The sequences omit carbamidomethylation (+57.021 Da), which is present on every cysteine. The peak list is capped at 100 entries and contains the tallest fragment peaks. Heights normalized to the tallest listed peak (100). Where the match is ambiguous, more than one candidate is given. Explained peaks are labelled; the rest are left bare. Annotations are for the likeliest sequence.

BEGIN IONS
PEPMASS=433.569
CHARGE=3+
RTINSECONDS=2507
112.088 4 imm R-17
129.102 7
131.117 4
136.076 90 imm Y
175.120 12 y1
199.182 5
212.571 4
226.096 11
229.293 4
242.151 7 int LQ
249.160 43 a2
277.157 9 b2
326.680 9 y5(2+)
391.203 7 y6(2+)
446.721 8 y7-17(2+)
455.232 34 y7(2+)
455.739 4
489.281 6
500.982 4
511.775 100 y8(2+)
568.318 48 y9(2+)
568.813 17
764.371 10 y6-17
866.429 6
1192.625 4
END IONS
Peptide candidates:
#1 YLLQEYSARR (confidence 0.99)
Elemental formula: C58H91N17O17
Theoretical neutral mass: 1297.6779 Da
Bond coverage: 6 of 9
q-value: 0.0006
Source protein: Myomesin-2 (MYOM2, A0A6J0SPQ0)
Organism: Pogona vitticeps
Precursor neutral mass: 1297.685 Da
Order not shown by the fragments: Y6-R9

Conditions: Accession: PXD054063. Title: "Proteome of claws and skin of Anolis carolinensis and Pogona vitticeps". The study's record names Anolis carolinensis and Pogona vitticeps. Sample conditions: material: back skin. Digestion: trypsin. Fragment spectra were generated by HCD and measured on Orbitrap Exploris 480.